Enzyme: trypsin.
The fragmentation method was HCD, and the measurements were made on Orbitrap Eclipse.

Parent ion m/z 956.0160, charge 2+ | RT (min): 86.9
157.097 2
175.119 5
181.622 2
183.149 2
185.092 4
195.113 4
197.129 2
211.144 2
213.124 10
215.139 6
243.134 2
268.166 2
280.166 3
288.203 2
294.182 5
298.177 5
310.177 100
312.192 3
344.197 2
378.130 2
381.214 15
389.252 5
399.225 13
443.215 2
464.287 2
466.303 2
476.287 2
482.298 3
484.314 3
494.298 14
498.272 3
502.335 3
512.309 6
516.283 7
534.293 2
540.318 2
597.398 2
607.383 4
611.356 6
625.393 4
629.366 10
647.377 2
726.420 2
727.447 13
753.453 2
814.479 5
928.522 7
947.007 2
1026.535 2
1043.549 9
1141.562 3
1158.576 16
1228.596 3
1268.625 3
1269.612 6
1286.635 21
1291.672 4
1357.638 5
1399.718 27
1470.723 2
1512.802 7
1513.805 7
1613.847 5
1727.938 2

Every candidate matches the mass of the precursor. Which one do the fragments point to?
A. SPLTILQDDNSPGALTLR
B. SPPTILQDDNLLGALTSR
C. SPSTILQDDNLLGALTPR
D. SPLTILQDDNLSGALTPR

Best fit: A

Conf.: 99%
Fragment ions: a2 at 157.097; y1 at 175.119; internal PL-CO at 183.149; b2 at 185.092; internal LT-H2O at 197.129; internal PL at 211.144; internal LT at 215.139; b3-H2O at 280.166; y2 at 288.203; internal PLT-H2O at 294.182; b3 at 298.177; internal PLT at 312.192; b4-H2O at 381.214; y3 at 389.252; b4 at 399.225; a5 at 484.314; b5-H2O at 494.298; y4 at 502.335; b5 at 512.309; a6 at 597.398; b6-H2O at 607.383; b6 at 625.393; y7 at 727.447; b7 at 753.453; y8 at 814.479; y9 at 928.522; precursor-H2O^2+ at 947.007; y10 at 1043.549; y11 at 1158.576; y12-H2O at 1268.625; y12-NH3 at 1269.612; y12 at 1286.635; y13 at 1399.718; y14 at 1512.802; y14 iso1 at 1513.805; y15 at 1613.847